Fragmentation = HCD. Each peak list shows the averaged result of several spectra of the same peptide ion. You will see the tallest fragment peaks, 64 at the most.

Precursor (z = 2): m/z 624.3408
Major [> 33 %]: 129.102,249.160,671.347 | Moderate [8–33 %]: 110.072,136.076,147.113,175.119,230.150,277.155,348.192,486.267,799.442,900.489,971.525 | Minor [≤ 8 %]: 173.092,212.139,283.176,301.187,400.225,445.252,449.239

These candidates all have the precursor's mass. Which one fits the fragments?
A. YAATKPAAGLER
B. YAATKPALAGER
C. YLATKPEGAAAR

Candidate C: YLATKPEGAAAR.

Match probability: 99%
Explained peaks: 671.347 y7; 249.160 a2; 277.155 b2; 136.076 Imm-Y; 971.525 y10; 230.150 internal-TK; 486.267 y10++; 900.489 y9; 175.119 y1; 799.442 y8; 348.192 b3; 445.252 y5; 449.239 b4; 400.225 y8++; 283.176 internal-ATK-H2O; 173.092 internal-AT; 212.139 internal-TK-H2O; 301.187 internal-ATK